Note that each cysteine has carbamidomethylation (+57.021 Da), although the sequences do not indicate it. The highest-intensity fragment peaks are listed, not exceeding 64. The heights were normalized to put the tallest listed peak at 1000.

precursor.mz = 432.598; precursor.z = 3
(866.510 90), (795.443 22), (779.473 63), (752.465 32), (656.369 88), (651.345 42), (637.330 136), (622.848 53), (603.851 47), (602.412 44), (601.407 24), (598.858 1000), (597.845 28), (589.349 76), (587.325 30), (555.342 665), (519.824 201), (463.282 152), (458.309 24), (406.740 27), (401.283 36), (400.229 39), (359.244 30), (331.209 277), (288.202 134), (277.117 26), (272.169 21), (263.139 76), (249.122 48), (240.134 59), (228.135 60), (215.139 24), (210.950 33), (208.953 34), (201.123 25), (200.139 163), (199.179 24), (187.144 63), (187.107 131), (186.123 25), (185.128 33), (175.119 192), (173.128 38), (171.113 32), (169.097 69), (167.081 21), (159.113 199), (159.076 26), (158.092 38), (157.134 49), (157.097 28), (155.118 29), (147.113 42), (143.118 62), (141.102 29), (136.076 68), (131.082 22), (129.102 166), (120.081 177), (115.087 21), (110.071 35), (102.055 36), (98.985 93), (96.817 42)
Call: VSALLRPLDGVR
Reliability: confident
Other possibilities: none
Calculated mass: 1294.7721 Da | Explained intensity: 60% | Bond coverage: 8 of 11 | Observed mass: 1294.772 Da | Order taken from the database: P7-D9, G10-V11
Annotation: 598.86 [y11^2]; 555.34 [y10^2]; 331.21 [y3]; 519.82 [y9^2]; 159.11 [a2]; 175.12 [y1]; 129.10 [internal GV-28]; 463.28 [y8^2]; 187.11 [b2]; 656.37 [y6]; 169.10 [b2-18]; 240.13 [b3-18]; 157.13 [internal AL-28]; 158.09 [y1-17]; 185.13 [internal AL]; 157.10 [internal GV]; 406.74 [y7^2]; 159.08 [internal SA]; 131.08 [internal SA-28]; 795.44 [y7-17]

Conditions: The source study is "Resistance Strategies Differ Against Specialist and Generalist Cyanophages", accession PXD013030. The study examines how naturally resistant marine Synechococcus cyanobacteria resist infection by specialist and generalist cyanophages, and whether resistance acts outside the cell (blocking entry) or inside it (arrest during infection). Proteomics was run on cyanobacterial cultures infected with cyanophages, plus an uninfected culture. Sample details: organism: Synechococcus; treatment: cyanophage infection. The peptides come from proteins digested with trypsin. Fragmentation: HCD; instrument: Q Exactive.